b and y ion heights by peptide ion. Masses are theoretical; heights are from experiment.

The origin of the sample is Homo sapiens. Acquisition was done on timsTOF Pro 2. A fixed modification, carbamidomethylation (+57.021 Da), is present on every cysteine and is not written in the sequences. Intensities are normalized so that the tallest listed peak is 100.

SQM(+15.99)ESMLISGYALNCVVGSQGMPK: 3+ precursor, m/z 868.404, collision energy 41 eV
375.206	47	y3
432.228	50	y4
492.176	38	b4
647.318	53	y6
680.839	100	y13^2+
704.340	39	y7
710.248	26	b6
803.408	64	y8
823.332	26	b7
834.398	92	y16^2+
902.476	61	y9
936.417	63	b8
1080.470	52	b10
1176.550	45	y11
1243.533	54	b11

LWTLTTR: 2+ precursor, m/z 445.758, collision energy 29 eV
276.167	22	y2
300.171	29	b2
377.214	25	y3
490.298	26	y4
591.346	100	y5
777.425	30	y6

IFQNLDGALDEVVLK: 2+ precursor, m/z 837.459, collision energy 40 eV
260.197	94	y2
359.265	58	y3
503.261	48	b4
587.376	67	y5
616.345	100	b5
702.403	38	y6
731.372	48	b6
859.431	74	b8
943.546	81	y9
972.515	40	b9
1058.573	62	y10
1087.542	38	b10
1171.657	5	y11
1285.700	25	y12

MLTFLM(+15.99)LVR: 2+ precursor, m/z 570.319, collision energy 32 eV
245.132	57	b2
346.180	70	b3
387.271	71	y3
493.248	68	b4
534.307	66	y4
647.391	56	y5
794.459	47	y6
895.507	100	y7
1008.591	61	y8

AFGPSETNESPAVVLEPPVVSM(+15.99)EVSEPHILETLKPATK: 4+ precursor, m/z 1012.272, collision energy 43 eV
416.250	17	y4
544.345	27	y5
589.262	19	b6
690.309	31	b7
758.477	32	y7
933.395	26	b9
1000.604	32	y9
1013.530	25	y18^2+
1020.427	25	b10
1161.125	100	y21^2+
1188.517	21	b12
1209.651	35	y22^2+
1274.172	42	y23^2+
1287.585	30	b13

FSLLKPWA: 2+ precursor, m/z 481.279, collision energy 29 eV
235.108	38	b2
348.192	20	b3
373.187	39	y3
461.276	23	b4
501.282	37	y4
614.366	100	y5
727.450	25	y6
814.482	28	y7